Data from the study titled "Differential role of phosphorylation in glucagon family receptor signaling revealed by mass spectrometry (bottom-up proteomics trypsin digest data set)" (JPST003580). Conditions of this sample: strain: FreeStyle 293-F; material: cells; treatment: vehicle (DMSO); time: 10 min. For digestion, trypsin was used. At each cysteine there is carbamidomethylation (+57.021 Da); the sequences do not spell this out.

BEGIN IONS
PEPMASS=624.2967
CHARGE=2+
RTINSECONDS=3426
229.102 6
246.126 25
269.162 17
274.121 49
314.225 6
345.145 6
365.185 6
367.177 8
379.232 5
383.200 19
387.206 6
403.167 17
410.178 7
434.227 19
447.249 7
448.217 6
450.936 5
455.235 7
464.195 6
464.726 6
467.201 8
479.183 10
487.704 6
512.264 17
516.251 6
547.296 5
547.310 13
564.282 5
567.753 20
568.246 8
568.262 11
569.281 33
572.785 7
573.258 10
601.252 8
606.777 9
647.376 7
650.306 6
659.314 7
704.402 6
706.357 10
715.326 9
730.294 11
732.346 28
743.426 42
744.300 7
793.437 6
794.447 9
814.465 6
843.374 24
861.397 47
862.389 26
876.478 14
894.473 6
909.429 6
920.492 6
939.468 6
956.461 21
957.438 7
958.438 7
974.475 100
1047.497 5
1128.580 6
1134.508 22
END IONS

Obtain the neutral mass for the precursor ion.
Subtract 1.00728 from the m/z and multiply the result by 2: 1246.579 Da.

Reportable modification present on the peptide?
No, none.

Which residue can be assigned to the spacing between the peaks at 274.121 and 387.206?
The difference is 113.085, which corresponds to leucine or isoleucine (L/I), residue mass 113.084.

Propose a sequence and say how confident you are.
ICLEYWNHL
Conf.: secure, 99%
Other contenders: n/a

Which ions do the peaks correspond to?
246.126: a2, 269.162: y2, 274.121: b2, 383.200: y3, 387.206: b3, 403.167: internal CLE, 464.195: internal YWN, 516.251: b4, 567.753: y8++, 569.281: y4, 601.252: internal YWNH, 715.326: y5-NH3, 732.346: y5, 843.374: y6-H2O, 861.397: y6, 956.461: y7-H2O, 957.438: y7-NH3, 958.438: y7-NH3 isotope, 974.475: y7, 1134.508: y8

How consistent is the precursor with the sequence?
Referenced to the computed m/z of 624.2975, the error is -1.3 ppm.

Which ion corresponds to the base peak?
The signal at m/z 974.475 is annotated y7: the last 7 residues (LEYWNHL), charge 1+.